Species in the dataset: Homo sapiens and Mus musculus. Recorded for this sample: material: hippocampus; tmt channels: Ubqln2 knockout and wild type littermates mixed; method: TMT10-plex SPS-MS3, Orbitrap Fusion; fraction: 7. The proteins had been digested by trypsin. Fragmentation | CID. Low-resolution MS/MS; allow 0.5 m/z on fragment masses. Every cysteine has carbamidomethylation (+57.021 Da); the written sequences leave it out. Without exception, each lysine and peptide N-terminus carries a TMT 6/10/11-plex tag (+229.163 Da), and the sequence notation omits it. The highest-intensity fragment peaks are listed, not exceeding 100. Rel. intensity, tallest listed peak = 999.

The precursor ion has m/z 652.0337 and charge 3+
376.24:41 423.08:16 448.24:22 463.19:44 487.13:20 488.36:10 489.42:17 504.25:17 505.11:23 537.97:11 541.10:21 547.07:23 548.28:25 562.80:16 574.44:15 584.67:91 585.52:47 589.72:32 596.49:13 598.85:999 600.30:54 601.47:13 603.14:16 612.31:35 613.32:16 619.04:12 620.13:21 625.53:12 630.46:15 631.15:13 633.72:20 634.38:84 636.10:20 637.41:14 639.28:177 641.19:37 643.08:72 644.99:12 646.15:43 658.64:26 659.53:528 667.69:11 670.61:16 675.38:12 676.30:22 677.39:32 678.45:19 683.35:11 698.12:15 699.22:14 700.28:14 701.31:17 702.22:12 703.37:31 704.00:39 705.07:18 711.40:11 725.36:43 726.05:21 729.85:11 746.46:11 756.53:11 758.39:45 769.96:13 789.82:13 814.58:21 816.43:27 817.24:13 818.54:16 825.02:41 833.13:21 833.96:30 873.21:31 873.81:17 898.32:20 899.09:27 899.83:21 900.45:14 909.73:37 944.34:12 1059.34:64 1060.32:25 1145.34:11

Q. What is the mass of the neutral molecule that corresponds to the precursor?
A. 1953.079 Da, found by subtracting 1.00728 from the m/z and multiplying the difference by 3.

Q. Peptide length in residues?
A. A total of 14 residues.

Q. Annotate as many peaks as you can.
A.
598.85 → y9(2+) or b9(2+)
659.53 → y4
639.28 → b10-18(2+)
1059.34 → b8
463.19 → y2
376.24 → y1
1060.32 → b8 isotope

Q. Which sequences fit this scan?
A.
- AVNMLDADHVPVSK - 99%

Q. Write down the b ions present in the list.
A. b8.

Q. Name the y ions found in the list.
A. y1, y2 and y4.

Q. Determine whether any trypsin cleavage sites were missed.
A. No missed sites.